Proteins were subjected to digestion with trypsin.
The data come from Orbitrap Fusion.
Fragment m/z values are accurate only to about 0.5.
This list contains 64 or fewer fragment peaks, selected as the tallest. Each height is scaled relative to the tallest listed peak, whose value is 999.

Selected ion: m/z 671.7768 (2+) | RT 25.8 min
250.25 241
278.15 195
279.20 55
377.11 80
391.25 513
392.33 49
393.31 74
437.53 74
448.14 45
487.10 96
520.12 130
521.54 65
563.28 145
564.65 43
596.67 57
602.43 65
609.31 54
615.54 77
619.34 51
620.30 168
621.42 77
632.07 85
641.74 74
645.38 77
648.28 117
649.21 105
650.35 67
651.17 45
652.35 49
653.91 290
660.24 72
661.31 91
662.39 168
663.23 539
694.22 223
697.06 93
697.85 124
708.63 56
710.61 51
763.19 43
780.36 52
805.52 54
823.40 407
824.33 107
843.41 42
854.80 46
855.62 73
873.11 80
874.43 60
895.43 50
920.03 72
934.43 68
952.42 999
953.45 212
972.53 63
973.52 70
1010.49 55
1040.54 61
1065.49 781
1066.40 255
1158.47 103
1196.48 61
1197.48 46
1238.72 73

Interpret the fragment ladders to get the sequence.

The precursor at m/z 671.7768 with charge 2+ has a neutral mass of 1341.539 Da.

Series: y; read from: C-terminus; start: water plus a proton (19.018):
y(n) 448.14: +429.12 = residues left unassigned
y(n) 563.28: +115.14 = D
y(n) 694.22: +130.94 = M
y(n) 823.40: +129.18 = E
y(n) 952.42: +129.02 = E
y(n) 1065.49: +113.07 = L/I
MH+ exceeds the last y ion by 277.06, corresponding to a gap that could be N + Y

b-ion series, N-terminus onward, starting at 1.007 (a proton):
b2 278.15: +277.14 = a gap that could be N + Y
b3 391.25: +113.10 = L/I
b4 520.12: +128.87 = E
b6 780.36: +260.24 = a gap that could be E + M, or F + L/I, or L/I + M(+15.99), or P + Y
b7 895.43: +115.07 = D
b8 1010.49: +115.06 = D
b(n) 1196.48: +185.99 = a gap that could be W, or A + D, or E + G, or S + V
Subtracting water and the last b ion from MH+: 128.06 = K/Q

So far the sequence reads [277.14 Da]LEEMDD[185.99 Da](K/Q), with masses in place of the unread parts. L stands for leucine or isoleucine, which have the same mass.

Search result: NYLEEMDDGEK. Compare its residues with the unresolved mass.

277.14 = NY (calculated 277.106)
185.99 = GE (calculated 186.064)
Its calculated mass is 1341.539 Da, and the precursor gives 1341.539.

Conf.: very strong
Fragment annotation: 250.25 (a2), 278.15 (b2), 391.25 (b3), 392.33 (b3 M+1), 448.14 (y4), 520.12 (b4), 563.28 (y5), 663.23 (p-H2O++), 694.22 (y6), 780.36 (b6), 823.40 (y7), 824.33 (y7 M+1), 895.43 (b7), 934.43 (y8-H2O), 952.42 (y8), 953.45 (y8 M+1), 1010.49 (b8), 1065.49 (y9), 1066.40 (y9 M+1), 1196.48 (b10), 1197.48 (b10 M+1)